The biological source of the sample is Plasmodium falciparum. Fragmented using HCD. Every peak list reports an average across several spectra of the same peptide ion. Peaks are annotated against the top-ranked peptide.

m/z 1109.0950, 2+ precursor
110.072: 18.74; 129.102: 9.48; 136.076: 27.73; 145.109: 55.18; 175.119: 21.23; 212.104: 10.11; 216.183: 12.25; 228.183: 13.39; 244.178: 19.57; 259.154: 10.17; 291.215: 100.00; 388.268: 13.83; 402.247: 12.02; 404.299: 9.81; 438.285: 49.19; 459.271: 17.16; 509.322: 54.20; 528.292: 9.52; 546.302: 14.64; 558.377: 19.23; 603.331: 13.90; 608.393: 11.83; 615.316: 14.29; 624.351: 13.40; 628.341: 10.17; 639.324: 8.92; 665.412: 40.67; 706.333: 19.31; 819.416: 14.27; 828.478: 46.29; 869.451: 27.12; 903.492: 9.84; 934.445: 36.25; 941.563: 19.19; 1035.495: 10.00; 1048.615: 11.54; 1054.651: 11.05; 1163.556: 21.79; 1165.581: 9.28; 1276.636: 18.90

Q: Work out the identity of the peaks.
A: 291.215 (y1) | 438.285 (y2) | 509.322 (y3) | 608.393 (y4) | 665.412 (y5) | 828.478 (y6) | 941.563 (y7) | 1054.651 (y8) | 244.178 (b1) | 402.247 (b3) | 459.271 (b4) | 546.302 (b5) | 706.333 (b6) | 819.416 (b7) | 934.445 (b8) | 1035.495 (b9) | 1163.556 (b10) | 1276.636 (b11) | 528.292 (b5-H2O) | 216.183 (a1) | 136.076 (imm. Y) | 145.109 (intact tag)

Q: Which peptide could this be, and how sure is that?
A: (+144.10)-VTGGSC(+57.02)LDTQLIYGVAFK(+144.10)
Assignment confidence: confident

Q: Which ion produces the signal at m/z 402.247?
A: The ion at m/z 402.247 is b3, corresponding to the first 3 residues (VTG), charge 1+.

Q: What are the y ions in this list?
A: y1, y2, y3, y4, y5, y6, y7 and y8.

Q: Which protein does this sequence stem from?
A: T-complex protein 1 subunit eta (MAL3P3.6, O77323), residues 202 to 219.